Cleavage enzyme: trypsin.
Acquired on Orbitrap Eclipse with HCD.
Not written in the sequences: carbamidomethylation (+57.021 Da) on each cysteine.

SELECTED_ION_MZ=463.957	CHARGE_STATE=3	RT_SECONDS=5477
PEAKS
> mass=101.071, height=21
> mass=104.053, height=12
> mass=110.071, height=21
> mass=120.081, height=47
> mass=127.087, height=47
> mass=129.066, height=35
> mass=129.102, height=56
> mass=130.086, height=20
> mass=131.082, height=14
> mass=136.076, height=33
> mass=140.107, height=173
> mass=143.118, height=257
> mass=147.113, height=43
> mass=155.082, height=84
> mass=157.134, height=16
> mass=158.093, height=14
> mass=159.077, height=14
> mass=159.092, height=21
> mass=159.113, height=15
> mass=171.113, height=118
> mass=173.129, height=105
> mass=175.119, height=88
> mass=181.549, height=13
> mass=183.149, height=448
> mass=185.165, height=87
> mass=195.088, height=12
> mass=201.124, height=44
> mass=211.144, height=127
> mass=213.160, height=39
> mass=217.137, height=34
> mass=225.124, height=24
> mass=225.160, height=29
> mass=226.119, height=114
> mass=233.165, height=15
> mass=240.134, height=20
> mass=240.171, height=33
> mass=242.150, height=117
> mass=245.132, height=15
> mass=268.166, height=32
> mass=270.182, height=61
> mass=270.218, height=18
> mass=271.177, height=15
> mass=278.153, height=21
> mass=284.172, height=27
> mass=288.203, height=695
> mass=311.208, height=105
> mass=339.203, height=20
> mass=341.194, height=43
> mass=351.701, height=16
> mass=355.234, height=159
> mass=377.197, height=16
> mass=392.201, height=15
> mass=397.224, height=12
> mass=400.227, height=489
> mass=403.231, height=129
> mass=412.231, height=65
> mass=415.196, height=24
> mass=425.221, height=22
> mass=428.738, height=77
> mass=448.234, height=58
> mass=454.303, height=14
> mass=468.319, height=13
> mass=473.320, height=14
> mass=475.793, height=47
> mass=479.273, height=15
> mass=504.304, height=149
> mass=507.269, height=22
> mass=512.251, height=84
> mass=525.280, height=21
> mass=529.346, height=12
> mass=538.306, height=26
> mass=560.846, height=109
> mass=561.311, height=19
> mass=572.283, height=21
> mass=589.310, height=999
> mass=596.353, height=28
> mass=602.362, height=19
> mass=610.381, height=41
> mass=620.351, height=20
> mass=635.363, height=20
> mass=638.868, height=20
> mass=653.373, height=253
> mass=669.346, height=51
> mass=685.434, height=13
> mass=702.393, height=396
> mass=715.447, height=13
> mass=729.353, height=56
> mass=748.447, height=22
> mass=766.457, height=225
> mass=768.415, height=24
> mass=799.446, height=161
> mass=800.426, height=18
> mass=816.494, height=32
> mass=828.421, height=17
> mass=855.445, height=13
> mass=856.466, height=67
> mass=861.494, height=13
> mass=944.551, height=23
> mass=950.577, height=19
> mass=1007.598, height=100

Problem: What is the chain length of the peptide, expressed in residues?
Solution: 13 residues long.

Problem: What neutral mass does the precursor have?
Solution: M = (m/z − 1.00728) × 3 = 1388.849 Da.

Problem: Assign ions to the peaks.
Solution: {"a(2)": 143.118, "y(6)": 653.373, "y(7)": 766.457, "internal-LGK(prop)": 355.234, "y(9)++": 504.304, "b(2)": 171.113, "y(10)++": 560.846, "y(9)": 1007.598, "y(4)": 412.231, "b(3)": 270.182, "y(1)-H2O": 129.102, "y(8)++": 475.793, "y(3)": 341.194, "y(1)": 147.113, "y(11)++": 610.381, "y(5)": 596.353, "y(2)": 284.172, "immonium H": 110.071, "y(1)-NH3": 130.086, "y(8)": 950.577, "internal-VLGK(prop)": 454.303, "internal-LGK(prop)L": 468.319}

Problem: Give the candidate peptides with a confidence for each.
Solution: GLVLGK(prop)LGK(prop)AGHK
Posterior probability: 90%
Could also be: -

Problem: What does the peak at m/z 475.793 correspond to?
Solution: That peak, m/z 475.793, is y(8)++: the last 8 residues (KLGKAGHK), charge 2+.

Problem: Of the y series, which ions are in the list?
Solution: y1, y2, y3, y4, y5, y6, y7, y8, y9, y10 and y11.